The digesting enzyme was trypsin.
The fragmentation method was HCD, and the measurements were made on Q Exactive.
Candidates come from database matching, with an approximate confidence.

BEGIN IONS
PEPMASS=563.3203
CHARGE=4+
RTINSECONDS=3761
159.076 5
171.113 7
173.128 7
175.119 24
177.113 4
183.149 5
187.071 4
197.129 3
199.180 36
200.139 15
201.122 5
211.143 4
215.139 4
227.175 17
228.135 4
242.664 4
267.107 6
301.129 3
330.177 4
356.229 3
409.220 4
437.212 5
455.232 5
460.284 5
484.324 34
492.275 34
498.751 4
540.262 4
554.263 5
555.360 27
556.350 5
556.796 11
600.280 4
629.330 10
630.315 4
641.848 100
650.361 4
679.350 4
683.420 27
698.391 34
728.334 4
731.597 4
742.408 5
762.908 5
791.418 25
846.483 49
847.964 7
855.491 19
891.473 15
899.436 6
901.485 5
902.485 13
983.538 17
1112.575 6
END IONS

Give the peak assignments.
641.848 y11++ | 846.483 y7 | 199.180 a2 | 492.275 y8++ | 484.324 y4 | 698.391 y12++ | 555.360 y5 | 683.420 y6 | 791.418 y14++ | 175.119 y1 | 855.491 b7 | 983.538 y8 | 227.175 b2 | 891.473 y16++ | 556.796 y9++ | 173.128 int SL-CO | 847.964 y15++ | 171.113 int LG | 1112.575 y9 | 267.107 int EH | 201.122 int SL | 183.149 int PL-CO | 762.908 y13++ | 556.350 b4 | 437.212 int GLEH | 159.076 int GE-CO | 242.664 y4++ | 211.143 int PL | 187.071 int GE | 330.177 int K(gg)S | 356.229 int LK(gg) | 301.129 int HY

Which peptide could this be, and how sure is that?
ILK(gg)SLGELGLEHYQAPLVR
Confidence: firm